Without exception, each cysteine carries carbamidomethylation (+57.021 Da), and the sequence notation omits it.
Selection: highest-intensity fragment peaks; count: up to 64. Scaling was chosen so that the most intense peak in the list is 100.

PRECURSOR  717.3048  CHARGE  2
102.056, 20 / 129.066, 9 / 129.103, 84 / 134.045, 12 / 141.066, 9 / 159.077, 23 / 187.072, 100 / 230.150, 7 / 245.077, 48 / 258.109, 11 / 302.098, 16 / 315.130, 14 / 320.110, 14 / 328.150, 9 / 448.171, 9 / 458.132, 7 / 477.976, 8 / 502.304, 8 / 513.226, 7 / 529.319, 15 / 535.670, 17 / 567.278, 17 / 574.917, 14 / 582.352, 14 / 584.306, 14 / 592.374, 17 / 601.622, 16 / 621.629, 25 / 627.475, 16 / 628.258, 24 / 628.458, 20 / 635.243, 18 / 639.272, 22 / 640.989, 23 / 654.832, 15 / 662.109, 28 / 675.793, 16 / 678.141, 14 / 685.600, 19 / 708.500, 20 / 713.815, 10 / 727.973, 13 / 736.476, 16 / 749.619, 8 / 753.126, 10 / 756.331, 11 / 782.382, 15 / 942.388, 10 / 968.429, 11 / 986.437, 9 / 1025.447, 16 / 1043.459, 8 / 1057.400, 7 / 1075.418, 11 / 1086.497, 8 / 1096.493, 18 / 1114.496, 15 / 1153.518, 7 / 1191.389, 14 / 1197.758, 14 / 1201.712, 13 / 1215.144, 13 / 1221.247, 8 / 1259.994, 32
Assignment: ETKPETGGGEGAGED (90%)
PTMs: none | Calculated mass: 1432.5954 Da | Bond coverage: 5 of 14 | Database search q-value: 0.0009 | Protein match: Sodium stibogluconate resistance protein (Tb07.27E10.660, Q57ZF5) | Neutral mass: 1432.595 Da | Specificity: one end was not made by the enzyme | Order not fixed by the main ion series: E1-K3, P4-E10, G13-E14
Fragment assignments:
| m/z | ion |
|---|---|
| 102.056 | a(1) |
| 134.045 | y(1) |
| 245.077 | y(2)-H2O |
| 258.109 | internal EGA |
| 302.098 | y(3)-H2O |
| 315.130 | internal GEGA |
| 320.110 | y(3) |
| 328.150 | internal PET |
| 448.171 | y(5) |
| 513.226 | b(11)-H2O(2+) |
| 567.278 | b(5)-H2O |
| 782.382 | b(8)-H2O |
| 968.429 | b(10)-H2O |
| 986.437 | b(10) |
| 1025.447 | b(11)-H2O |
| 1043.459 | b(11) |
| 1057.400 | y(12)-H2O |
| 1075.418 | y(12) |
| 1096.493 | b(12)-H2O |
| 1114.496 | b(12) |
| 1153.518 | b(13)-H2O |

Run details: The material is from Trypanosoma brucei. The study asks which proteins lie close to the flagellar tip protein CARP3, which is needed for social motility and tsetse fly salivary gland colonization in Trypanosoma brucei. Sample details: material: cells; time: bloodstream form. Peptides were produced with trypsin as the protease. MS instrument: Q Exactive. Fragments with a clear isotope pattern were recalculated as singly charged ions.